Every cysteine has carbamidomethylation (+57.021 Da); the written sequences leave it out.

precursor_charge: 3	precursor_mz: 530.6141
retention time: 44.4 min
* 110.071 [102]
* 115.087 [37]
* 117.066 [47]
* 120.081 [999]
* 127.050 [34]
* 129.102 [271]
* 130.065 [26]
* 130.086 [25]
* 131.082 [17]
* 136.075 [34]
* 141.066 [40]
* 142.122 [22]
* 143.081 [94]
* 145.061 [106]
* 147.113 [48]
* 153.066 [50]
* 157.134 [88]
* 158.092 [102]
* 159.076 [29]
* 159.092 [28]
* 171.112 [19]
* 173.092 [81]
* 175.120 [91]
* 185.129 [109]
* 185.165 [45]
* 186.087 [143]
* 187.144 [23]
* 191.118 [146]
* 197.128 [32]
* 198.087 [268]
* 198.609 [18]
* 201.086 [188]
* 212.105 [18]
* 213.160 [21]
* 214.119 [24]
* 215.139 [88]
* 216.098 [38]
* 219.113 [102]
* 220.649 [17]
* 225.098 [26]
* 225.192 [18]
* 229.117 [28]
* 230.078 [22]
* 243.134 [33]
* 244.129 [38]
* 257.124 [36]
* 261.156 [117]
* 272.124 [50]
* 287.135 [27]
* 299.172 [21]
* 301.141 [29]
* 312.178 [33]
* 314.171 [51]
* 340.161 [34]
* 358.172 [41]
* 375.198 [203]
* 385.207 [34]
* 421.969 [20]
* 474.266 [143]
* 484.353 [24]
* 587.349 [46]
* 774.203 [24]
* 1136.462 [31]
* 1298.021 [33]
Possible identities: {"GSAAELAFANALVNNK": "very strong"}
Mass error: -0.3 ppm
Explained intensity: 83%
Backbone bonds with an ion: 8 of 15
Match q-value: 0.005
Precursor neutral mass: 1588.820 Da
Residues the ladder does not order: G1-S2, E5-A11
Identified fragments:
115.087  internal AA-CO
117.066  a2
120.081  F immonium
127.050  b2-H2O
129.102  y1-H2O
130.086  y1-NH3
131.082  y2^2
141.066  internal SA-H2O
143.081  internal AA
145.061  b2
147.113  y1
157.134  internal LA-CO
158.092  internal AN-CO
159.076  internal SA
173.092  internal AE-CO
185.129  internal LA
185.165  internal LV-CO
186.087  internal AN
191.118  internal AF-CO
198.087  b3-H2O
201.086  internal AE
213.160  internal LV
214.119  internal VN
215.139  internal EL-CO
216.098  b3
219.113  internal AF
243.134  internal EL
244.129  y2-NH3
257.124  internal ANA
261.156  y2
272.124  internal AAE
287.135  b4
299.172  internal NAL
314.171  internal AEL
358.172  y3-NH3
375.198  y3
385.207  internal AAEL
474.266  y4
587.349  y5

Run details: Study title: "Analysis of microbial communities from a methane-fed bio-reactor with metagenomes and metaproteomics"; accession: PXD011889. Urea lysis with sonication, reduction/alkylation, two-step trypsin digestion, high-pH reverse-phase fractionation pooled into four fractions; nanoLC (EASY-nLC 1000) C18 gradient, NSI, Q Exactive Plus data-dependent MS/MS (top 20). Sample conditions: organism: bioreactor microbial community (Methylocystis, Pseudoxanthomonas, Meiothermus); treatment: methane with selenate as electron acceptor. Cleaved with trypsin. Instrument used: Q Exactive Plus. Fragmentation used: HCD.